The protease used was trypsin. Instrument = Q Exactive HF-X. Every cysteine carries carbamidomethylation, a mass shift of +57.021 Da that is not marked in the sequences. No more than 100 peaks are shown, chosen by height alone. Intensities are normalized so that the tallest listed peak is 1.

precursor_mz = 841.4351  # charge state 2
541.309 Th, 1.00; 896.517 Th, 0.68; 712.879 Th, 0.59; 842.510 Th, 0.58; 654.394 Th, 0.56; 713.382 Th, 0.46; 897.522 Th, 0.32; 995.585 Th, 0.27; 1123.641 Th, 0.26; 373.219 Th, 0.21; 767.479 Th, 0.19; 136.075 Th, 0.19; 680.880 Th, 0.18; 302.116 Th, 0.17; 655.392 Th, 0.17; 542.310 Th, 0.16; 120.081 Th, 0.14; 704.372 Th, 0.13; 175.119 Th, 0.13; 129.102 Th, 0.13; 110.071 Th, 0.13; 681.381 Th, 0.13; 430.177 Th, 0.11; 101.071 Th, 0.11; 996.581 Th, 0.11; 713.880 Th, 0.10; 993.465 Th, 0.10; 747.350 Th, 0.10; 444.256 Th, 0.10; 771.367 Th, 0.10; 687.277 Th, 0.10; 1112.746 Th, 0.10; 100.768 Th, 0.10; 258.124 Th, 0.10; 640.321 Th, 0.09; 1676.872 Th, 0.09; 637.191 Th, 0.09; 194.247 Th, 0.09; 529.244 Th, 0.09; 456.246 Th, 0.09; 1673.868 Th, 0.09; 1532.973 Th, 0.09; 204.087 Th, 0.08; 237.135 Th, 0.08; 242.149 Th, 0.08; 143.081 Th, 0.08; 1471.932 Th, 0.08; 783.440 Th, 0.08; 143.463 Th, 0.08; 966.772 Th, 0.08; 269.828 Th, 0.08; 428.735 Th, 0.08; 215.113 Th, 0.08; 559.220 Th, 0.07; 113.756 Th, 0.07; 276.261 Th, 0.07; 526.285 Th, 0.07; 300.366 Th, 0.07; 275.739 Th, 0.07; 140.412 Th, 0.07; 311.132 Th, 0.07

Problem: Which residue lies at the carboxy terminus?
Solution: It is arginine (R).

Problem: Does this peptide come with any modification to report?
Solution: Yes, record oxidation on M6.

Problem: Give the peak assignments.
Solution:
m/z 101.071: imm Q
m/z 143.081: b2
m/z 175.119: y1
m/z 302.116: int(PGM(ox))
m/z 373.219: y3
m/z 430.177: int(PGM(ox)Q)
m/z 444.256: y4
m/z 529.244: int(PGM(ox)QV)
m/z 541.309: y5
m/z 542.310: y5 isotope
m/z 559.220: b6
m/z 654.394: y6
m/z 655.392: y6 isotope
m/z 680.880: y13-CH4SO^2+
m/z 681.381: y13-CH4SO^2+ isotope
m/z 687.277: b7
m/z 704.372: y13-NH3^2+
m/z 712.879: y13^2+
m/z 713.382: y13^2+ isotope
m/z 713.880: y13^2+ 2nd isotope
m/z 767.479: y7
m/z 896.517: y8
m/z 897.522: y8 isotope
m/z 995.585: y9
m/z 996.581: y9 isotope
m/z 1123.641: y10

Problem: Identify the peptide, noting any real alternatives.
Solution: AADPGM(ox)QVEILPAPTR, 0.99